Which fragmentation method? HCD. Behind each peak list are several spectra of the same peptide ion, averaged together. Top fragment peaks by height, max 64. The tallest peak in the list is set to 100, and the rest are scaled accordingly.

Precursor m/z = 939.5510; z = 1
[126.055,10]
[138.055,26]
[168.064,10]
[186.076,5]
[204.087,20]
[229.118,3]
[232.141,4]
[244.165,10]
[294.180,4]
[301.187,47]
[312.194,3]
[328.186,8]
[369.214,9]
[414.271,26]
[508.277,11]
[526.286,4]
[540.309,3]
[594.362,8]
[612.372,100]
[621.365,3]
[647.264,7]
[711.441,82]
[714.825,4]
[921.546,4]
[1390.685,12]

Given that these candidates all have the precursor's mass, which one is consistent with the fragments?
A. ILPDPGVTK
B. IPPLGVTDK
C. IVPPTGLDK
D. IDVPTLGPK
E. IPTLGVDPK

IDVPTLGPK, candidate D. The b and y ion matches total 0 for A, 0 for B, 0 for C, 8 for D and 2 for E.

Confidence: 99%
Fragment matches:
- 244.165: y2 +PK
- 301.187: y3 +G
- 414.271: y4 +L
- 612.372: y6 +PT
- 711.441: y7 +V
- 229.118: b2 +ID
- 328.186: b3 +V
- 526.286: b5 +PT
- 594.362: y6-H2O
- 508.277: b5-H2O
- 621.365: b6-H2O
- 921.546: parent-H2O
- 294.180: int PTL-H2O
- 312.194: int PTL
- 369.214: int PTLG